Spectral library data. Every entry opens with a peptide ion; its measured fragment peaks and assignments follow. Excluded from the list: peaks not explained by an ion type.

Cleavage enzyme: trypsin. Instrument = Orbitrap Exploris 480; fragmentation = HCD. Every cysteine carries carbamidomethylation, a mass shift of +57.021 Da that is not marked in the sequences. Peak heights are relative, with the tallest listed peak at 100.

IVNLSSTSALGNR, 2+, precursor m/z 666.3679
```text
- 175.119 | 31 <y1>,
- 185.164 | 71 <a2>,
- 200.140 | 25 <internal-NL-CO>,
- 201.123 | 13 <internal-LS>,
- 213.159 | 38 <b2>,
- 214.116 | 8 <internal-VN>,
- 228.134 | 24 <internal-NL>,
- 327.202 | 51 <b3>,
- 459.266 | 9 <y4>,
- 617.329 | 16 <y6>,
- 718.382 | 23 <y7>,
- 892.445 | 100 <y9>,
- 1005.526 | 28 <y10>,
- 1119.571 | 73 <y11>
```
Chance of being right: 0.99

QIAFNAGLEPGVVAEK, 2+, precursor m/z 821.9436
```text
- 120.081 | 50 <immonium F>,
- 129.067 | 21 <internal-AG>,
- 214.155 | 59 <a2>,
- 224.140 | 17 <b2-H2O>,
- 242.151 | 35 <b2>,
- 296.158 | 15 <b3-NH3>,
- 313.188 | 38 <b3>,
- 347.193 | 20 <y3>,
- 446.263 | 24 <y4>,
- 553.297 | 16 <internal-PGVVAE>,
- 628.305 | 22 <b6-NH3>,
- 699.408 | 100 <y7>,
- 998.556 | 34 <y10>,
- 999.555 | 36 <y10 13C>,
- 1069.597 | 20 <y11>,
- 1183.618 | 22 <y12>,
- 1330.722 | 20 <y13>,
- 1401.725 | 17 <y14>
```
Chance of being right: 0.99